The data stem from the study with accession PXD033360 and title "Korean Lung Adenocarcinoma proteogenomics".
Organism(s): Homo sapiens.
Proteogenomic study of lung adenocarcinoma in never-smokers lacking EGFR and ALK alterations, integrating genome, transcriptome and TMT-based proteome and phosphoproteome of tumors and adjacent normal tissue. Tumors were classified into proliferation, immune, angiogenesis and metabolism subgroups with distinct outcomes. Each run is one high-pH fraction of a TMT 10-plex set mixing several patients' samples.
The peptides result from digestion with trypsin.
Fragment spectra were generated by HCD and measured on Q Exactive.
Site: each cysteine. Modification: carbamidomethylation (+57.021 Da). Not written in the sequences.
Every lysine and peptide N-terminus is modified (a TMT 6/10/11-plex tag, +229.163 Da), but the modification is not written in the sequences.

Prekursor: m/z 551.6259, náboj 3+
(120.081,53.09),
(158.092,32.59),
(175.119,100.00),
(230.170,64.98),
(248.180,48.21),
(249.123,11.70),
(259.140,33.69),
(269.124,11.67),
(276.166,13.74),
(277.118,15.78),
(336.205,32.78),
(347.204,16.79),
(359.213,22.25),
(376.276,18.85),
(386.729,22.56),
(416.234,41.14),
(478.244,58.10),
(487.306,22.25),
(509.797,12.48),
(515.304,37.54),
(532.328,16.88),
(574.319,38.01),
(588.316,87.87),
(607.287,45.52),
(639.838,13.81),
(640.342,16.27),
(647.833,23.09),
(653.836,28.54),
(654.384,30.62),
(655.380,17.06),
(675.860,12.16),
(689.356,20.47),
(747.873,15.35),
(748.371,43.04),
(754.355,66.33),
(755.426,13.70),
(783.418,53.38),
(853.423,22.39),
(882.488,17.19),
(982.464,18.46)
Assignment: EGVREVFEMATR, near certain
PTMs: only the fixed ones
Theoretical neutral mass: 1651.8555 Da
Species: Homo sapiens
Neutral mass: 1651.856 Da
Order not fixed by the main ion series: none
Annotation:
(120.081,53.09) (immonium F),
(158.092,32.59) (y1-NH3+),
(175.119,100.00) (y1+),
(230.170,64.98) (whole tag),
(248.180,48.21) (unknown),
(249.123,11.70) (internal FE-CO),
(259.140,33.69) (y2-NH3+),
(269.124,11.67) (unknown),
(276.166,13.74) (y2+),
(277.118,15.78) (internal FE),
(336.205,32.78) (b4++),
(347.204,16.79) (y3+),
(359.213,22.25) (b1+),
(376.276,18.85) (unknown),
(386.729,22.56) (unknown),
(416.234,41.14) (b2+),
(478.244,58.10) (y4+),
(487.306,22.25) (a3+),
(509.797,12.48) (unknown),
(515.304,37.54) (b3+),
(532.328,16.88) (unknown),
(574.319,38.01) (unknown),
(588.316,87.87) (b8++),
(607.287,45.52) (y5+),
(639.838,13.81) (unknown),
(640.342,16.27) (unknown),
(647.833,23.09) (y11++),
(653.836,28.54) (b9++),
(654.384,30.62) (unknown),
(655.380,17.06) (unknown),
(675.860,12.16) (unknown),
(689.356,20.47) (b10++),
(747.873,15.35) (unknown),
(748.371,43.04) (unknown),
(754.355,66.33) (y6+),
(755.426,13.70) (unknown),
(783.418,53.38) (b5-NH3+),
(853.423,22.39) (y7+),
(882.488,17.19) (b6-NH3+),
(982.464,18.46) (y8+)